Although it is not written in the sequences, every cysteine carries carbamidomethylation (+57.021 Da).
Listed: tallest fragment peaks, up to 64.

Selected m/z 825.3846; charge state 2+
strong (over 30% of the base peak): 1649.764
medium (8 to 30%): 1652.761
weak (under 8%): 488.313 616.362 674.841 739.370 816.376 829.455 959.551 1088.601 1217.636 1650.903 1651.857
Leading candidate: DGEMEESKQQLIDK 0.99
Modifications: none
Chemical formula: C67H112N18O28S
Monoisotopic mass: 1648.7614 Da
Precursor error: -4.1 ppm
Bond coverage: 7 of 13
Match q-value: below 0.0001
From protein: ATP phosphoribosyltransferase (hisG, Q8X8T4)
Location: 199-212
Taxon: Escherichia coli
Neutral mass: 1648.755 Da
Residues whose order the peaks leave open: D1-G2, S7-Q9, L11-K14
Matched peaks:
| m/z | ion |
|---|---|
| 488.313 | y4 |
| 616.362 | y5 |
| 674.841 | y11^2+ |
| 739.370 | y12^2+ |
| 816.376 | p-H2O^2+ |
| 959.551 | y8 |
| 1088.601 | y9 |
| 1217.636 | y10 |
| 1649.764 | p |

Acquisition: Species listed for the study: Saccharomyces cerevisiae and Escherichia coli str. K-12 substr. W3110. Ball-mill lysis, acetone or methanol/chloroform protein extraction, click-chemistry biotin tagging, enrichment on amino acid-blocked streptavidin beads with DTT elution, FASP tryptic digestion; nanoLC timsTOF Pro in PASEF mode. Sample details: extract: newly synthesised protein eluate (amino acid-blocked streptavidin beads). Enzymatic digestion was performed using trypsin. Acquisition was done on Bruker Daltonics timsTOF series.